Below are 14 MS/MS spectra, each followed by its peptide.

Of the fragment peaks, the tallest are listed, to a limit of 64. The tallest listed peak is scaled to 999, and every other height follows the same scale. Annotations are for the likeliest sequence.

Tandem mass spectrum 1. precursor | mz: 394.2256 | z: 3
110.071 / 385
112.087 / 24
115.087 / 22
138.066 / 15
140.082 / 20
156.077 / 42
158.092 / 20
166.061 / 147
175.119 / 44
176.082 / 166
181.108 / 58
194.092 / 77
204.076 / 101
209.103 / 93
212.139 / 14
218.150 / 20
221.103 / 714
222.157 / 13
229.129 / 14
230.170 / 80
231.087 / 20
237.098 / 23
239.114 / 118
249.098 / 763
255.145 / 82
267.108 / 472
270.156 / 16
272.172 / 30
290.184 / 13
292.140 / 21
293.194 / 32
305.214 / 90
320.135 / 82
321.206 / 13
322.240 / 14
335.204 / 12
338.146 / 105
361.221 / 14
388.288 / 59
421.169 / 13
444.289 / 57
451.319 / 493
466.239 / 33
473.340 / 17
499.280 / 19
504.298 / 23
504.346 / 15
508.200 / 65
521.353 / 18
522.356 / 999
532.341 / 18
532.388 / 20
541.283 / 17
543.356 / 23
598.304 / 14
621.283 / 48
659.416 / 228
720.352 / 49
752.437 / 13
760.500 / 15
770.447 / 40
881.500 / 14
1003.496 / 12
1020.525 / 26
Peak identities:
y1 +R	175.119
y2 +P	272.172
y3 +C[+45.9877]	421.169
y4 +S	508.200
y5 +L	621.283
y6 +V	720.352
b4	760.500
y1-NH3	158.092
y2-NH3	255.145
b2-NH3	543.356
a2	532.388
imm. R-NH3	112.087
whole tag	305.214
Call: [+304.2071]-RVLSC[+45.9877]PR [90%]
Precursor neutral mass: 1179.655 Da

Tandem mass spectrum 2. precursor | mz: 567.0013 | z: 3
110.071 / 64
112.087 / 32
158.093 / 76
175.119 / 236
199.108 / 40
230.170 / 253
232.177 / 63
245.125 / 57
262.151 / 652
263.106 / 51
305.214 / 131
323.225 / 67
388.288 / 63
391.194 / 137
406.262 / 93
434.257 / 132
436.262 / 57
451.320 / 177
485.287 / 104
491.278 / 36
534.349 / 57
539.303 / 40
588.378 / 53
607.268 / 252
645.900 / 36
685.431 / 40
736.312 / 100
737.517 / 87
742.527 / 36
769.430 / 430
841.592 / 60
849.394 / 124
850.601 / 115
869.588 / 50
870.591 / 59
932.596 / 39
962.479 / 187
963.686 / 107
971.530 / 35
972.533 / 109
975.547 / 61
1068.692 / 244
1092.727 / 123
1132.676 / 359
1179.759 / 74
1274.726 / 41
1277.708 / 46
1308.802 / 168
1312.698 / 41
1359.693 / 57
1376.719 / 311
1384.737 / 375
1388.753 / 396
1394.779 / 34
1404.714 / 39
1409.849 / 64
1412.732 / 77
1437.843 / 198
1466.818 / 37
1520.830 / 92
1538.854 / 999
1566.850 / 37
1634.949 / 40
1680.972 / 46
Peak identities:
y1 +R	175.119
y2 +S	262.151
y3 +E	391.194
y5 +SE	607.268
y6 +E	736.312
y7 +L	849.394
y8 +L	962.479
b1 +[+304.2071]-K[+304.2071]	737.517
b2 +L	850.601
b3 +L	963.686
b4 +E	1092.727
b5 +S	1179.759
b6 +E	1308.802
b7 +E	1437.843
y1-NH3	158.093
y2-NH3	245.125
b6-H2O++	645.900
a7	1409.849
imm. R-NH3	112.087
whole tag	305.214
Call: [+304.2071]-K[+304.2071]LLESEESR [99%]
Mass error: +0.7 ppm; Intensity explained: 35%; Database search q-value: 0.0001; Precursor neutral mass: 1697.982 Da; Residues whose order the peaks leave open: none

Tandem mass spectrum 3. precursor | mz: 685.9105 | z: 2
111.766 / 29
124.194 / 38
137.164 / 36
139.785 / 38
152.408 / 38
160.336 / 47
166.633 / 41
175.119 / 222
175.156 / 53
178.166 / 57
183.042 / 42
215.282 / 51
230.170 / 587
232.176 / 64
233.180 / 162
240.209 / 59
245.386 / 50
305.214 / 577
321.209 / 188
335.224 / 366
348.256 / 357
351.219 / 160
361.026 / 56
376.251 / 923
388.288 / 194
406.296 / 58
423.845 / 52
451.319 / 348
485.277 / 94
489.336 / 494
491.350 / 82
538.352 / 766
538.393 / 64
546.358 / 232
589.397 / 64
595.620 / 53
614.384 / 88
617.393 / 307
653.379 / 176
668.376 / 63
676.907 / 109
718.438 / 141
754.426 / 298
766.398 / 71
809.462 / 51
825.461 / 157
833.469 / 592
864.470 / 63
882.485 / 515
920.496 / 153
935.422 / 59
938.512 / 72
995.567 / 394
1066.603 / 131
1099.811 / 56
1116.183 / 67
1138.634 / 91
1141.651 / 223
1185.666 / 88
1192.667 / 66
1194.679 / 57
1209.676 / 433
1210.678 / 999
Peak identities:
y1 +K[+304.2071]	451.319
y2 +S	538.352
y3 +D	653.379
y4 +T	754.426
y5 +A	825.461
y6 +G	882.485
y7 +L	995.567
b1 +[+304.2071]-A	376.251
b2 +L	489.336
b3 +G	546.358
b4 +A	617.393
b5 +T	718.438
b6 +D	833.469
b7 +S	920.496
y6-H2O	864.470
a1	348.256
a4	589.397
parent-H2O++	676.907
whole tag	305.214
Call: [+304.2071]-ALGATDSK[+304.2071] [99%]
Mass error: +0.2 ppm; Intensity explained: 54%; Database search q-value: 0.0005; Species: Mus musculus; Precursor neutral mass: 1369.806 Da; Residues whose order the peaks leave open: none

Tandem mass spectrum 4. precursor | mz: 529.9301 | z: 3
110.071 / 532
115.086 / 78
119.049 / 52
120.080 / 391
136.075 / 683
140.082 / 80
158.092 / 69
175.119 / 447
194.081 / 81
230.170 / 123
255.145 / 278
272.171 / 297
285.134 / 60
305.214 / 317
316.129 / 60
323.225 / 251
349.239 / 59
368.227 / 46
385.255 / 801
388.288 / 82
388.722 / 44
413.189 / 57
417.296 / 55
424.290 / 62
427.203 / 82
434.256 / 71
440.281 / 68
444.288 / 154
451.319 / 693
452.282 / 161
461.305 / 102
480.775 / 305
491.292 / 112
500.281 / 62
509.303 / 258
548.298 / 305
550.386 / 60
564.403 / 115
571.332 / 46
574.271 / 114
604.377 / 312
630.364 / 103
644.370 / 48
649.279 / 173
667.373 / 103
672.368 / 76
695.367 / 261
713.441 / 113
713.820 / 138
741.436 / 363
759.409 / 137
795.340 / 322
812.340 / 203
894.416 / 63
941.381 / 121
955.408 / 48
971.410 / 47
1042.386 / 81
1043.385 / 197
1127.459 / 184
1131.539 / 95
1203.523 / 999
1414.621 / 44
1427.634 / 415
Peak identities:
y1 +R	175.119
y2 +P	272.171
y3 +I	385.255
y4 +D	500.281
y5 +C[+45.9877]	649.279
y6 +Y	812.340
y7 +E	941.381
y8 +W	1127.459
b3++ +[+304.2071]-RWE	388.722
b6 +YC[+45.9877]D	1203.523
y1-NH3	158.092
y2-NH3	255.145
y3-NH3	368.227
b2-NH3	630.364
b3-NH3	759.409
imm. Y	136.075
whole tag	305.214
Call: [+304.2071]-RWEYC[+45.9877]DIPR [90%]
Species: Mus musculus; Precursor neutral mass: 1586.768 Da

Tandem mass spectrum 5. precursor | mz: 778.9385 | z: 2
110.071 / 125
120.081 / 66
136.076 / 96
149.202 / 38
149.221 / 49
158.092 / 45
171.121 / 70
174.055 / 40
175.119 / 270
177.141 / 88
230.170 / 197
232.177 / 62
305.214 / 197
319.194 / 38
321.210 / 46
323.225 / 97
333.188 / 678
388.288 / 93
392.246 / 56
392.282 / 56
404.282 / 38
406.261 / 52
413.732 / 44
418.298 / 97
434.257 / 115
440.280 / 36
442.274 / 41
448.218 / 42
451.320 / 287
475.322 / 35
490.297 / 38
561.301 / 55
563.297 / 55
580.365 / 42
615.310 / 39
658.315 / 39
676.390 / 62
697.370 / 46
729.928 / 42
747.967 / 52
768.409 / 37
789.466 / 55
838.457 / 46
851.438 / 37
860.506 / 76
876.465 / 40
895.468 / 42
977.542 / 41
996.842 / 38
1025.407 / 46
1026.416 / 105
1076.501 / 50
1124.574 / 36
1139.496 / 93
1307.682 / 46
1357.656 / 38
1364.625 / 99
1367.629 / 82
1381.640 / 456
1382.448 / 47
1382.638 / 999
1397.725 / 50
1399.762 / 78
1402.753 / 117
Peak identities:
y1 +K[+304.2071]	451.320
y3 +PC[+45.9877]	697.370
y4 +A	768.409
b1 +[+304.2071]-E	434.257
b2 +E	563.297
b3 +I	676.390
b4 +I	789.466
b5 +A	860.506
y6-NH3	977.542
a1	406.261
whole tag	305.214
Call: [+304.2071]-EEIIAPC[+45.9877]K[+304.2071] [90%]
Species: Mus musculus; Precursor neutral mass: 1555.862 Da

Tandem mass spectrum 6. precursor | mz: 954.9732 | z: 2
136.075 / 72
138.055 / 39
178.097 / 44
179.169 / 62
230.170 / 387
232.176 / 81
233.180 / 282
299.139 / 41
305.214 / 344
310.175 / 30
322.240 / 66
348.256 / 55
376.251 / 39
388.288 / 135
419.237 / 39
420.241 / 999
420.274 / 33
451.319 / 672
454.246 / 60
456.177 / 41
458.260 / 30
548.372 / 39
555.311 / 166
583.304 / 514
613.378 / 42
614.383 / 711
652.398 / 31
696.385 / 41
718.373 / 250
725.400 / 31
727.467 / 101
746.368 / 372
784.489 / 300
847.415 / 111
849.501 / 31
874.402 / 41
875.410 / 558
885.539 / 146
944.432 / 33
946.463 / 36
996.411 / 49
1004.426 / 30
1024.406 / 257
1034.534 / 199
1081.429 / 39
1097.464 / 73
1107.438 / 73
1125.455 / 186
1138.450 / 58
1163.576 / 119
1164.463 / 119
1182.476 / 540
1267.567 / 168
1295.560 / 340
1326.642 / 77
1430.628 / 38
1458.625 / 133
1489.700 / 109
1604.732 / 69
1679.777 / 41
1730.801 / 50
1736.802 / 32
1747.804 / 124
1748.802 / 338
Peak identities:
y1 +K[+304.2071]	451.319
y2 +Y	614.383
y3 +I	727.467
y4 +G	784.489
y5 +T	885.539
y6 +C[+45.9877]	1034.534
y7 +E	1163.576
y8 +Y	1326.642
y9 +Y	1489.700
b1 +[+304.2071]-D	420.241
b2 +Y	583.304
b3 +Y	746.368
b4 +E	875.410
b5 +C[+45.9877]	1024.406
b6 +T	1125.455
b7 +G	1182.476
b8 +I	1295.560
b9 +Y	1458.625
b6-H2O	1107.438
b7-H2O	1164.463
a2	555.311
a3	718.373
a4	847.415
a5	996.411
a6	1097.464
a8	1267.567
a9	1430.628
parent-NH3++	946.463
internal-YYE	456.177
imm. Y	136.075
whole tag	305.214
Call: [+304.2071]-DYYEC[+45.9877]TGIYK[+304.2071] [90%]
Species: Mus musculus; Precursor neutral mass: 1907.932 Da

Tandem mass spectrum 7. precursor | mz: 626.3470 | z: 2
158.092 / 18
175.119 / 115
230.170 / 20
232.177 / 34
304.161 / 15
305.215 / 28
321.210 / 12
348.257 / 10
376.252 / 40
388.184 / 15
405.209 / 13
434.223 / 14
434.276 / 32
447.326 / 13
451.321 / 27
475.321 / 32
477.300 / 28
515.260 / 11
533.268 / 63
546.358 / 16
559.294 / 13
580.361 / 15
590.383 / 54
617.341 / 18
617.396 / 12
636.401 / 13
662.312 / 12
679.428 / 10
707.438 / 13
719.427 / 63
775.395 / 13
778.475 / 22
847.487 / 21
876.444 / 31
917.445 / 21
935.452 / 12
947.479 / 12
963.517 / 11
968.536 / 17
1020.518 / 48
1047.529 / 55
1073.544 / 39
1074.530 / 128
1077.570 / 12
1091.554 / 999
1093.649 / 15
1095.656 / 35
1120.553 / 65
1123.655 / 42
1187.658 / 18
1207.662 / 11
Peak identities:
y1 +R	175.119
y2 +E	304.161
y3 +T	405.209
y4 +Q	533.268
y5 +E	662.312
y6 +L	775.395
y7 +T	876.444
b1 +[+304.2071]-A	376.252
b2 +T	477.300
b3 +L	590.383
b4 +E	719.427
b5 +Q	847.487
b7 +TE	1077.570
y1-NH3	158.092
y3-NH3	388.184
y4-H2O	515.260
a1	348.257
parent-H2O++	617.341
whole tag	305.215
Call: [+304.2071]-ATLEQTER [99%]
Mass error: +0.3 ppm; Intensity explained: 24%; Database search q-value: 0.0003; Precursor neutral mass: 1250.679 Da; Residues whose order the peaks leave open: none

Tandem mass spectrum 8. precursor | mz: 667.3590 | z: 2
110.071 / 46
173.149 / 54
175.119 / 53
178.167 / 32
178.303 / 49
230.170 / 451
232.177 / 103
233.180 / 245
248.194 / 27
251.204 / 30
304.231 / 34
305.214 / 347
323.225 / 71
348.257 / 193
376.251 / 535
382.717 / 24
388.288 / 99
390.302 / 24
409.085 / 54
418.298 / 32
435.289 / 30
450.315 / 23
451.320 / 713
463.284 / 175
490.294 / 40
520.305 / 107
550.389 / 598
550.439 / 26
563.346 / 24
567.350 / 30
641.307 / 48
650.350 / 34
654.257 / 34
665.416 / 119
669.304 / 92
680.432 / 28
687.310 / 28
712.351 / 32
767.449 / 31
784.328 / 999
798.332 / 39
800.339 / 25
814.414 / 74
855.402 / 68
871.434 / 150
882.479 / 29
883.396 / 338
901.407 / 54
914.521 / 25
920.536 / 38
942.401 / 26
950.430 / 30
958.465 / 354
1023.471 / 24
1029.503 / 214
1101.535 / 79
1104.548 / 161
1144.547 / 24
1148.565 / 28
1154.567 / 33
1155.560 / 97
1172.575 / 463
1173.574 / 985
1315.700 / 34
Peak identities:
y1 +K[+304.2071]	451.320
y2 +V	550.389
y3 +D	665.416
y4 +C[+45.9877]	814.414
y5 +G	871.434
y6 +S	958.465
b1 +[+304.2071]-A	376.251
b2 +S	463.284
b3 +G	520.305
b4 +C[+45.9877]	669.304
b5 +D	784.328
b6 +V	883.396
a1	348.257
a2	435.289
a4	641.307
a6	855.402
internal-SGC[+45.9877]D	409.085
whole tag	305.214
Call: [+304.2071]-ASGC[+45.9877]DVK[+304.2071] [90%]
Species: Mus musculus; Precursor neutral mass: 1332.703 Da

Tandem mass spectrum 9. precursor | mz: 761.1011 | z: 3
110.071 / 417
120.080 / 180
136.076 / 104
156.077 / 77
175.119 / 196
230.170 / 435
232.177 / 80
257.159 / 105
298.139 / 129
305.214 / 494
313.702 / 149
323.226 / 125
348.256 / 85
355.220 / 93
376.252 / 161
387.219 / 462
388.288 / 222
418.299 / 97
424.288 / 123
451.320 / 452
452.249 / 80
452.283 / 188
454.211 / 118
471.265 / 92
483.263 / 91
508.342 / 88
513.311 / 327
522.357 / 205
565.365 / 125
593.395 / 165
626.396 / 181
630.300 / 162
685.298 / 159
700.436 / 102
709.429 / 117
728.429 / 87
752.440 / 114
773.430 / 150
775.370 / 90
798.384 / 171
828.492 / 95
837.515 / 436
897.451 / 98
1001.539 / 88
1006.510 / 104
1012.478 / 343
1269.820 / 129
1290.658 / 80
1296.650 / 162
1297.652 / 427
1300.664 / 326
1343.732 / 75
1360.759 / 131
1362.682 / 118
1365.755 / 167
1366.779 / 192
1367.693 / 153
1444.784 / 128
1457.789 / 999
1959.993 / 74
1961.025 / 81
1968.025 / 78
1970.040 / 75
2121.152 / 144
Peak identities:
y1 +K[+304.2071]	451.320
y2 +A	522.357
y3 +A	593.395
y5 +PF	837.515
y6 +K[+304.2071]	1269.820
b1 +[+304.2071]-C[+45.9877]	454.211
b4 +GSS	685.298
b5 +L	798.384
b6 +V	897.451
b7 +D	1012.478
b8 +K[+304.2071]	1444.784
imm. F	120.080
whole tag	305.214
Call: [+304.2071]-C[+45.9877]GSSLVDK[+304.2071]PFAAK[+304.2071] [90%]
Species: Mus musculus; Precursor neutral mass: 2280.281 Da

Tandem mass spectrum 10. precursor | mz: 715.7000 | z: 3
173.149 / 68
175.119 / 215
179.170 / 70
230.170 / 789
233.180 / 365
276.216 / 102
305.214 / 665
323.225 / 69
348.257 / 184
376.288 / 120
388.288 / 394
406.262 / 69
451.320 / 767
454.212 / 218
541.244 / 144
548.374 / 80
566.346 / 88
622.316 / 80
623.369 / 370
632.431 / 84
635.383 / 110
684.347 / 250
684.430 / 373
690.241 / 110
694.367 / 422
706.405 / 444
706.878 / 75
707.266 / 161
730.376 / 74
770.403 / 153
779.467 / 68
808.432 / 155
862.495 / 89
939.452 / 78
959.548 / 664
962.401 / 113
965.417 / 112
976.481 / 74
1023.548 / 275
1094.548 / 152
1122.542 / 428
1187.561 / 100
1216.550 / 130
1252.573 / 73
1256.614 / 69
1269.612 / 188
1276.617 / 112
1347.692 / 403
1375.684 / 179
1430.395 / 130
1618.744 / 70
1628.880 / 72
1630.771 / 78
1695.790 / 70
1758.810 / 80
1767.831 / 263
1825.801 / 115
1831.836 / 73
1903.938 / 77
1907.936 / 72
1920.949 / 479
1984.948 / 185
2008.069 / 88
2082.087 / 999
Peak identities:
y1 +K[+304.2071]	451.320
y2 +D	566.346
y3 +G	623.369
y4 +M[+15.9949]	770.403
y7 +PGV	1023.548
b1 +[+304.2071]-C[+45.9877]	454.212
b2 +S	541.244
b3 +C[+45.9877]	690.241
b4 +K[+304.2071]	1122.542
b6 +PG	1276.617
b7 +V	1375.684
y4-CH4SO	706.405
y6-CH4SO	862.495
y7-CH4SO	959.548
b10-CH4SO	1630.771
a4	1094.548
a7	1347.692
parent-CH4SO+++	694.367
whole tag	305.214
Call: [+304.2071]-C[+45.9877]SC[+45.9877]K[+304.2071]PGVM[+15.9949]GDK[+304.2071] [90%]
Species: Mus musculus; Precursor neutral mass: 2144.078 Da

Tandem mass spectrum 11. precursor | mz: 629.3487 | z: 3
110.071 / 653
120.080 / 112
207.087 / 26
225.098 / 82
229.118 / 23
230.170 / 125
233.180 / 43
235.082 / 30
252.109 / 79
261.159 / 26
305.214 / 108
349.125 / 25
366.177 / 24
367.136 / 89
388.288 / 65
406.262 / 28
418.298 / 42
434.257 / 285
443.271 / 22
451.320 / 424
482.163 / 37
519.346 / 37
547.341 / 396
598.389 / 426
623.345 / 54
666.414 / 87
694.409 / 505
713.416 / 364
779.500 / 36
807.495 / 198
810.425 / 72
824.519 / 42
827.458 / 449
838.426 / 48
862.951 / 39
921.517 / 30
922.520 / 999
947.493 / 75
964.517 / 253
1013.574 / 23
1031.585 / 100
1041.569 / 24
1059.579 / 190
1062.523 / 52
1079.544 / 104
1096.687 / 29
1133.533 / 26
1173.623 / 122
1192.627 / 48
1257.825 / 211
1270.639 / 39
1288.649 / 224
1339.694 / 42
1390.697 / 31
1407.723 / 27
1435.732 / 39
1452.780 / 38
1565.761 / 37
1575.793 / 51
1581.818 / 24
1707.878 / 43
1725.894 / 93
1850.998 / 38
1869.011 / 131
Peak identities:
y1 +K[+304.2071]	451.320
y2 +F	598.389
y3 +D	713.416
y4 +N	827.458
y5 +H	964.517
y6 +D	1079.544
y7 +L	1192.627
y8 +F	1339.694
y9 +L	1452.780
b1 +[+304.2071]-E	434.257
b2 +L	547.341
b3 +F	694.409
b4 +L	807.495
b5 +D	922.520
b6 +H	1059.579
b7 +N	1173.623
b8 +D	1288.649
y4-NH3	810.425
y5-NH3	947.493
y6-NH3	1062.523
b6-H2O	1041.569
b8-H2O	1270.639
a1	406.262
a2	519.346
a3	666.414
a4	779.500
a6	1031.585
parent-H2O+++	623.345
internal-LD	229.118
internal-HN	252.109
internal-LF	261.159
internal-LDH	366.177
internal-DHN	367.136
internal-DHND	482.163
imm. H	110.071
imm. F	120.080
whole tag	305.214
Call: [+304.2071]-ELFLDHNDFK[+304.2071] [99%]
Mass error: +0.6 ppm; Intensity explained: 83%; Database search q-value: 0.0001; Species: Mus musculus; Precursor neutral mass: 1885.024 Da; Residues whose order the peaks leave open: none

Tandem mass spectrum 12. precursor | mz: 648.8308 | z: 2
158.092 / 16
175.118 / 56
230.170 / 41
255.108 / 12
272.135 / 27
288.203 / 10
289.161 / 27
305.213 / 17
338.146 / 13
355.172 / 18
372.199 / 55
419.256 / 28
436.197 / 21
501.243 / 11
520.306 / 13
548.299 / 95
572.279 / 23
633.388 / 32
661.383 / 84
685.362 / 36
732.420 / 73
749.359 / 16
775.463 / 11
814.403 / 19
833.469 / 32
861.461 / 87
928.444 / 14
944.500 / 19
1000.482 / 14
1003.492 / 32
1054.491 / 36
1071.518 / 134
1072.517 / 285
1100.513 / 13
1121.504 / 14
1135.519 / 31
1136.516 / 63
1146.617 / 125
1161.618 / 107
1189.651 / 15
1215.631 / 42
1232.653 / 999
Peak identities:
y1 +R	175.118
y2 +N	289.161
y3 +M[+15.9949]	436.197
y6 +IAE	749.359
b1 +[+304.2071]-N	419.256
b2 +E	548.299
b3 +I	661.383
b4 +A	732.420
b5 +E	861.461
y1-NH3	158.092
y2-NH3	272.135
y3-CH4SO	372.199
y4-CH4SO	501.243
y5-CH4SO	572.279
y6-CH4SO	685.362
y7-CH4SO	814.403
b6-CH4SO	944.500
a2	520.306
a3	633.388
a5	833.469
whole tag	305.213
Call: [+304.2071]-NEIAEM[+15.9949]NR [99%]
Mass error: +0.5 ppm; Intensity explained: 28%; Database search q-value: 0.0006; Species: Mus musculus; Precursor neutral mass: 1295.647 Da; Residues whose order the peaks leave open: none

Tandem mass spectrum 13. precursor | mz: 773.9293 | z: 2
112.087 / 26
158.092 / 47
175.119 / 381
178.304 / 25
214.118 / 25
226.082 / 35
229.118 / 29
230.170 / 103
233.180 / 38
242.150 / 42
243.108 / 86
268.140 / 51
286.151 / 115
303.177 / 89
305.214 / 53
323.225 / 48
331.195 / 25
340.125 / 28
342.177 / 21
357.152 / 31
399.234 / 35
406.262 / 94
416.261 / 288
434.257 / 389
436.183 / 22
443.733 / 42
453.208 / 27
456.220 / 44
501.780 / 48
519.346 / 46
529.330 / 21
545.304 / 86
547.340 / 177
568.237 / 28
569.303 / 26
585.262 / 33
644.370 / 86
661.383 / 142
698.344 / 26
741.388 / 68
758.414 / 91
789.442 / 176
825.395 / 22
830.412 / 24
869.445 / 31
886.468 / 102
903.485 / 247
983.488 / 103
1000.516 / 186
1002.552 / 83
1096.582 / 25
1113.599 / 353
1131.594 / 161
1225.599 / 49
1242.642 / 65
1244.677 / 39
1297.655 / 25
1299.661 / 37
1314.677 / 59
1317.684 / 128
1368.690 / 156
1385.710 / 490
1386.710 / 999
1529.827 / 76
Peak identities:
y1 +R	175.119
y2 +Q	303.177
y3 +I	416.261
y4 +E	545.304
y5 +V	644.370
y6 +N	758.414
y7 +Q	886.468
y8 +N	1000.516
y9 +I	1113.599
b1 +[+304.2071]-E	434.257
b2 +I	547.340
b3 +N	661.383
b4 +Q	789.442
b5 +N	903.485
b6 +V	1002.552
b7 +E	1131.594
b8 +I	1244.677
y1-NH3	158.092
y2-NH3	286.151
y3-NH3	399.234
y6-NH3	741.388
y7-NH3	869.445
y8-NH3	983.488
y9-NH3	1096.582
b2-H2O	529.330
a1	406.262
a2	519.346
internal-NV	214.118
internal-VE	229.118
internal-IQ	242.150
internal-NQ	243.108
internal-QNV	342.177
internal-NQN	357.152
internal-NQNV	456.220
imm. R-NH3	112.087
whole tag	305.214
Call: [+304.2071]-EINQNVEIQR [99%]
Mass error: +0.3 ppm; Intensity explained: 60%; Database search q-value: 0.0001; Species: Mus musculus; Precursor neutral mass: 1545.844 Da; Residues whose order the peaks leave open: none

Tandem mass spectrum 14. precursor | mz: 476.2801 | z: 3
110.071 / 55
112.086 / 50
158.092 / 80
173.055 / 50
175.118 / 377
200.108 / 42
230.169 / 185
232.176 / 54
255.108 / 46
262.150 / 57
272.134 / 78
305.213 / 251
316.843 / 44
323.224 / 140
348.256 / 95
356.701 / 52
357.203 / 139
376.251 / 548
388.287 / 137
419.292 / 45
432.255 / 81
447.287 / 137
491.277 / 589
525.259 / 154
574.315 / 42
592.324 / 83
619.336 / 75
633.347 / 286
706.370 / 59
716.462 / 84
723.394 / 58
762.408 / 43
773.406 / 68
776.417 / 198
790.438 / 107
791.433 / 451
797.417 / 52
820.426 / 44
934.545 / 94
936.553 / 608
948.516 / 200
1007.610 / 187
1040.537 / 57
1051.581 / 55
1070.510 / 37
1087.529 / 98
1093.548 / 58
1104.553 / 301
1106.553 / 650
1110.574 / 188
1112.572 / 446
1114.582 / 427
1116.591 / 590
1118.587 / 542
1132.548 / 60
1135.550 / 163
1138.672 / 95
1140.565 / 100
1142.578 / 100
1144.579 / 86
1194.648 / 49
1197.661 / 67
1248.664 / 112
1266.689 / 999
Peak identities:
y1 +R	175.118
y5	936.553
y6 +D	1051.581
b1 +[+304.2071]-A	376.251
b2 +D	491.277
b3 +T	592.324
b4 +N	706.370
b5 +K[+304.2071]	1138.672
y1-NH3	158.092
y2-NH3	272.134
b3-H2O	574.315
a1	348.256
imm. R-NH3	112.086
whole tag	305.213
Call: [+304.2071]-ADTNK[+304.2071]NR [99%]
Mass error: -0.0 ppm; Intensity explained: 26%; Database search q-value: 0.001; Species: Mus musculus; Precursor neutral mass: 1425.818 Da; Residues whose order the peaks leave open: none

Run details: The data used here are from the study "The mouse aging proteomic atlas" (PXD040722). Organism of origin: Mus musculus. Enzyme used for proteolysis: trypsin. MS/MS acquired on Orbitrap Fusion Lumos.